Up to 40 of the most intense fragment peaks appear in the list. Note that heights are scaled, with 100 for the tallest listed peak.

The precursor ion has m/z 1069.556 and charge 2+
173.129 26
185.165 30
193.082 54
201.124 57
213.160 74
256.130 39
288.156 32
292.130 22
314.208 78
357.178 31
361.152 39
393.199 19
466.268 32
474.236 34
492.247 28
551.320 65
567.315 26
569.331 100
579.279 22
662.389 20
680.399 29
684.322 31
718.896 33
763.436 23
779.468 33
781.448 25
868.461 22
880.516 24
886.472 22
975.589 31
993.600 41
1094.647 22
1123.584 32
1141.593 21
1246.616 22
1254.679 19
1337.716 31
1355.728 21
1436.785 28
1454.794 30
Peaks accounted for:
173.129: internal VT-CO
185.165: a2
193.082: y2
201.124: internal VT
213.160: b2
256.130: internal TPG
288.156: y3-H2O
292.130: internal SGF
314.208: b3
361.152: internal C(cam)TV
393.199: y4
466.268: internal PTPGL
567.315: internal PTPGLT
579.279: y6-H2O
684.322: y7
779.468: b8
880.516: b9
975.589: b10-H2O
993.600: b10
1094.647: b11
1254.679: b12
1337.716: b13-H2O
1355.728: b13
1436.785: b14-H2O
1454.794: b14
Rank 1: LVTPTPGLTLTC(cam)TVSGFSLSS
Confidence: moderate, 75%
Also possible: LVTPTGPLTLTC(cam)TVSGFSLSS, very low, 25%
Measured neutral mass: 2137.097 Da

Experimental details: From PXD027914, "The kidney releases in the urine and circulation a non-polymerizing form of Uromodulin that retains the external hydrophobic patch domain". The specimen is from Homo sapiens. Sample details: method: Orbitrap Fusion Lumos, trypsin digest, EThcD. Proteins were digested with trypsin. Fragmentation was done with HCD.